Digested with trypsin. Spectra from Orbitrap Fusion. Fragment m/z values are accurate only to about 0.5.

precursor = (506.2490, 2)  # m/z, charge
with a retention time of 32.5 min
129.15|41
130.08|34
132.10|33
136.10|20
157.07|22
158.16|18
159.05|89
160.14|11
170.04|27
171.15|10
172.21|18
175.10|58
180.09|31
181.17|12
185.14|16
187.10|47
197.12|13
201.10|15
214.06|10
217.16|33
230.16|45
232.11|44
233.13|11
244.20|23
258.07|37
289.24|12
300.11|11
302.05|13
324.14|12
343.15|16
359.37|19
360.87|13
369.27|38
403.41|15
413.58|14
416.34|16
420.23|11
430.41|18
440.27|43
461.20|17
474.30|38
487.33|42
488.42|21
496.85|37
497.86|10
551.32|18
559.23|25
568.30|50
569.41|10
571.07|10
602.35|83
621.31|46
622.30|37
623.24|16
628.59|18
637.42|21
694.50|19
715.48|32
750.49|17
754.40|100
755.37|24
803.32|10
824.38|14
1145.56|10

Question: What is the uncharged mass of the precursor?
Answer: With 1.00728 as the proton mass, (m/z − 1.00728) × 2 = 1010.483 Da.

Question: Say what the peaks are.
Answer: 175.10 y1 | 369.27 y3 | 440.27 y4 | 568.30 y5 | 754.40 y6 | 258.07 b2 | 157.07 y1-H2O | 551.32 y5-NH3 | 230.16 a2 | 416.34 a3 | 159.05 Imm-W | 569.41 y5 iso1 | 755.37 y6 iso1

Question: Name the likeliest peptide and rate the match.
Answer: AWWQAGHR
P(correct): 0.98
Other possibilities: none

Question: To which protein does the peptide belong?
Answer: Nicotinate-nucleotide--dimethylbenzimidazole phosphoribosyltransferase (cobT, A0R064), residues 285 to 292.

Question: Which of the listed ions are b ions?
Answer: b2.

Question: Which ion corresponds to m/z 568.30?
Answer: mz=568.30; ion=y5; description=the last 5 residues (QAGHR), charge 1+